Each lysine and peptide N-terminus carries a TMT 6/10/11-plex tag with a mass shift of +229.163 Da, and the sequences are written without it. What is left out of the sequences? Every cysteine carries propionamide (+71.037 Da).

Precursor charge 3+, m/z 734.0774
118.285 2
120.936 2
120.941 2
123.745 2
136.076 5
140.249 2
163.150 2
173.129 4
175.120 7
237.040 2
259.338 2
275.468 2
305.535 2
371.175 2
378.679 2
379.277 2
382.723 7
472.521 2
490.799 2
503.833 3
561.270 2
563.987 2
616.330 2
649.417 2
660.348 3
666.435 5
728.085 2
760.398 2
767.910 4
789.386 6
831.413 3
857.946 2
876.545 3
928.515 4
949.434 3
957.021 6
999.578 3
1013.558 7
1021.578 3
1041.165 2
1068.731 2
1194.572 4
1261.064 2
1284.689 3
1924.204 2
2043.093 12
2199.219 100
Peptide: DTDVEYLEIARPPLALR
Match confidence: confident
Modifications: only the fixed ones | Precursor error: +0.1 ppm | Matched intensity: 25% | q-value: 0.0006 | Source protein: Leucine-rich glioma-inactivated protein 1 (Lgi1, Q9JIA1) | Location: 379-395 | Species: Mus musculus | Residues the ladder does not order: T2-D3, Y6-E8, I9-R11, P12-A15
Ions assigned:
* 1013.56 = b(16)(2+)
* 175.12 = y(1)
* 789.39 = b(5)
* 957.02 = b(15)(2+)
* 666.44 = y(6)
* 136.08 = immonium Y
* 767.91 = b(11)(2+)
* 1194.57 = b(8)
* 928.52 = y(16)(2+)
* 503.83 = y(9)(2+)
* 876.55 = y(8)-NH3
* 660.35 = b(4)
* 561.27 = b(3)
* 728.09 = precursor-H2O(3+)

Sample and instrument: The sample is from Mus musculus. Conditions of this sample: material: brain myelin; mixed conditions: wild type and FA2H knockout at 6, 13 and 17 months. Proteins were subjected to digestion with trypsin. The measurements were made on LTQ Orbitrap Velos. Fragments with a clear isotope pattern were recalculated as singly charged ions.